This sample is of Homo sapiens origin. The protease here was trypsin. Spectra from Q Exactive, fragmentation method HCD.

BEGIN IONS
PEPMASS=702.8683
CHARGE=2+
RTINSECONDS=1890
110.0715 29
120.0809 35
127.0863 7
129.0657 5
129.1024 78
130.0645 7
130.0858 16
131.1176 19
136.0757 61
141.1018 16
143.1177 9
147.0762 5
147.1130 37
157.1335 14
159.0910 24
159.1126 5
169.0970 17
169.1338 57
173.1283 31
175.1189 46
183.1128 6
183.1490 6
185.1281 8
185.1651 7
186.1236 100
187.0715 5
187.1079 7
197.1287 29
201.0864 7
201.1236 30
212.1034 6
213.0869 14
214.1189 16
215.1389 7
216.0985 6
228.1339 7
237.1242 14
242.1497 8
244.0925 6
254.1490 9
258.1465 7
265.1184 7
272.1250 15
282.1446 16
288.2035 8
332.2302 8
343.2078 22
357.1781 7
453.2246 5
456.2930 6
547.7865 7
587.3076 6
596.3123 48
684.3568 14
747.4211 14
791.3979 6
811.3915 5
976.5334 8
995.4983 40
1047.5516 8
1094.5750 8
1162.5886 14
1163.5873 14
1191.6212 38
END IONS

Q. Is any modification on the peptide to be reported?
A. Yes, specifically carbamidomethylation on K11.

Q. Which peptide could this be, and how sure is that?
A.
* NVPVGFGESWK[Carbamidomethyl]K (confidence 85%)

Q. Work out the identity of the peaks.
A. 147.1130 (y1); 332.2302 (y2); 995.4983 (y8); 1094.5750 (y9); 547.7865 (y9²⁺); 1191.6212 (y10); 596.3123 (y10²⁺); 214.1189 (b2); 129.1024 (y1-H2O); 130.0858 (y1-NH3); 587.3076 (y10-H2O²⁺); 186.1236 (a2); 254.1490 (internal PVG); 120.0809 (imm. F); 159.0910 (imm. W)

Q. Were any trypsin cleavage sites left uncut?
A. It has none.

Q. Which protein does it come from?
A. Uracil-DNA glycosylase (UNG, P13051), residues 89 to 100.

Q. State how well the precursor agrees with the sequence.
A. The mass error is +1.6 ppm, as the calculated m/z is 702.8672.

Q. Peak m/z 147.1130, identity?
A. m/z 147.1130 is identified as y1, representing the last residue (K), charge 1+.